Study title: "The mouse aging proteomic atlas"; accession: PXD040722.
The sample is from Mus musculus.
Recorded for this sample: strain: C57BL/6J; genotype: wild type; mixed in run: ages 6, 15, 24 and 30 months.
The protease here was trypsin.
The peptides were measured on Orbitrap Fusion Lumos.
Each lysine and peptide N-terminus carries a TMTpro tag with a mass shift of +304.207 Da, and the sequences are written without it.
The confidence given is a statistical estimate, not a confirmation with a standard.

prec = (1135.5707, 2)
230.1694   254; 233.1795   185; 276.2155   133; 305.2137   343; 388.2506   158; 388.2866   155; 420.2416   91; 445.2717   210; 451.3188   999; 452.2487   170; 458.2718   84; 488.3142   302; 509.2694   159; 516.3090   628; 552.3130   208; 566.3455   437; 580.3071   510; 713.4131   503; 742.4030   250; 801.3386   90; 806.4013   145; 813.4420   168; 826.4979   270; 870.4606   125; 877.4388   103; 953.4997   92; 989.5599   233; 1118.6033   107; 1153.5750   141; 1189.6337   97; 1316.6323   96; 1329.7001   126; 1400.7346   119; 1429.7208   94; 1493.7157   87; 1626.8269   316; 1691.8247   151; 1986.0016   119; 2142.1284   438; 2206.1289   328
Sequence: M[+15.9949]GAPEAGM[+15.9949]AEYLFDK
Est. probability: 99%
PTMs: oxidation on M1 and oxidation on M8 | Precursor error: +0.6 ppm | Explained intensity: 68% | Bonds covered: 12 of 14
Fragment annotation: y1 at 451.3188; y2 at 566.3455; y3 at 713.4131; y4 at 826.4979; y5 at 989.5599; y6 at 1118.6033; y7 at 1189.6337; b1 at 452.2487; b2 at 509.2694; b3 at 580.3071; b5 at 806.4013; b6 at 877.4388; y9-CH4SO at 1329.7001; y10-CH4SO at 1400.7346; y12-CH4SO at 1626.8269; b2-CH4SO at 445.2717; b3-CH4SO at 516.3090; b5-CH4SO at 742.4030; b6-CH4SO at 813.4420; b7-CH4SO at 870.4606; b12-CH4SO at 1493.7157; a3 at 552.3130; whole tag at 305.2137